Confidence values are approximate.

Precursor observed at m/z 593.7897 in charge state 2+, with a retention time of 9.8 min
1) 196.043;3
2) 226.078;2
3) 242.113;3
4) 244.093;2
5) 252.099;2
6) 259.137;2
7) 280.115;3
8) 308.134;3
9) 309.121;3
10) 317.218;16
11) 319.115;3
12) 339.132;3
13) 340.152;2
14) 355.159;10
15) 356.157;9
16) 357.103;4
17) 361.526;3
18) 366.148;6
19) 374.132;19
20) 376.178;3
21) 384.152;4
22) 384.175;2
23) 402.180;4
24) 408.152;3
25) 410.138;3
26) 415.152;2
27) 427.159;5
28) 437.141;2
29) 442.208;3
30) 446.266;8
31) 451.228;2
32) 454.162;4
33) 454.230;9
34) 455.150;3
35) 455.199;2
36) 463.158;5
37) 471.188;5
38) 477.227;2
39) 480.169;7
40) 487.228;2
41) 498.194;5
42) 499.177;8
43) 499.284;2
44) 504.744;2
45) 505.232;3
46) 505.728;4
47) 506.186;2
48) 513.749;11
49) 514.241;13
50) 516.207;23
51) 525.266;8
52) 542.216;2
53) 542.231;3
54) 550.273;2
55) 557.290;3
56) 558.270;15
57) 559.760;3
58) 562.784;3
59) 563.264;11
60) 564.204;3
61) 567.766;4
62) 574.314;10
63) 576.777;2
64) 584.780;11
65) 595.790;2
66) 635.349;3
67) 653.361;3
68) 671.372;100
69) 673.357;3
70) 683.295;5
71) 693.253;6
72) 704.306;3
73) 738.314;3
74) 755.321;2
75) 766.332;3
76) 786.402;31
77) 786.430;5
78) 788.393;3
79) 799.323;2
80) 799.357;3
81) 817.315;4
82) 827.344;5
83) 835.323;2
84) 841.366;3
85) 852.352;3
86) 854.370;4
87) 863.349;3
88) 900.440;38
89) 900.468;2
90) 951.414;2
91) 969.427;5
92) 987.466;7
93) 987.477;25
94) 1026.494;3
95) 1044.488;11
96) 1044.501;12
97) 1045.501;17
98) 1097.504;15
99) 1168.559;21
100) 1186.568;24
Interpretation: AAGSNDPQEVAK, high
PTMs: none
Explained intensity: 61%
Backbone bonds with an ion: 10 of 11
Taxon: Brucella abortus
Measured neutral mass: 1185.565 Da
Peaks accounted for: [(671.37, "y6"), (900.44, "y8"), (786.40, "y7"), (987.48, "y9"), (1186.57, "prec"), (516.21, "b6"), (374.13, "GSND internal"), (317.22, "y3"), (558.27, "y11²⁺"), (1097.50, "y11-H2O"), (514.24, "y10-NH3²⁺"), (1044.50, "y10"), (513.75, "y10-H2O²⁺"), (584.78, "prec-H2O²⁺"), (574.31, "y5"), (355.16, "PQE internal"), (454.23, "PQEV internal"), (499.18, "b6-NH3"), (446.27, "y4"), (525.27, "PQEVA internal"), (969.43, "b10"), (498.19, "b6-H2O"), (384.15, "b5-NH3"), (1026.49, "y10-H2O"), (653.36, "y6-H2O"), (557.29, "y5-NH3"), (852.35, "b9-H2O"), (442.21, "y8-NH3²⁺"), (951.41, "b10-H2O")]

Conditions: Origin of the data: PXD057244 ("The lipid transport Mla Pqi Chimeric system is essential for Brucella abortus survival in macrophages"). Source species: Brucella abortus. Sample conditions: material: cell lysate; extract: Strep-tag affinity pull-down of MpcA (MagStrep XT beads). Proteins were proteolysed with trypsin. The mass spectrometer used for acquisition was timsTOF Pro.